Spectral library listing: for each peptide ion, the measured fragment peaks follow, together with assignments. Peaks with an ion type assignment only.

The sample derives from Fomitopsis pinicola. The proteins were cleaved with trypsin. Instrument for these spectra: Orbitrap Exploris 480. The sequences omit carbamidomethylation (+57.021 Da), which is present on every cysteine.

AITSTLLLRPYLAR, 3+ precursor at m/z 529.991
157.134 65 a2
161.092 3 int(TS-CO)
175.119 13 y1
185.128 17 b2
187.145 3 int(IT-CO)
189.087 3 int(TS)
215.141 3 int(IT)
403.216 3 int(ITST)
501.317 8 y8(2+)
557.857 6 y9(2+)
608.383 12 y10(2+)
619.358 6 y5
651.898 28 y11(2+)
693.415 4 y12-H2O(2+)
702.420 100 y12(2+)
758.432 5 y6-NH3
871.511 5 y7-NH3
984.602 5 y8-NH3
1229.724 3 b11
Est. probability: 0.99

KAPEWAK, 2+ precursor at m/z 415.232
129.102 100 y1-H2O
130.087 12 y1-NH3
147.113 16 y1
159.092 6 imm(W)
182.129 4 b2-H2O
183.113 9 b2-NH3
200.139 8 b2
201.124 3 y2-NH3
218.150 7 y2
298.142 4 int(APE)
315.667 10 y5(2+)
404.229 15 y3
406.722 6 prec-NH3(2+)
413.182 13 int(PEW)
484.219 13 int(APEW)
533.277 6 y4
612.316 3 b5
630.325 48 y5
655.358 1 a6
666.335 1 b6-NH3
683.355 2 b6
701.363 21 y6
Est. probability: 0.99

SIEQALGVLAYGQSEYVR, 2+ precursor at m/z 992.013
136.076 56 imm(Y)
175.120 28 y1
201.124 32 b2
511.259 24 b5-H2O
529.262 26 b5
838.399 42 y7
1001.474 56 y8
1072.502 64 y9
1185.574 69 y10
1284.667 37 y11
1341.668 100 y12
1454.747 28 y13
Est. probability: 0.99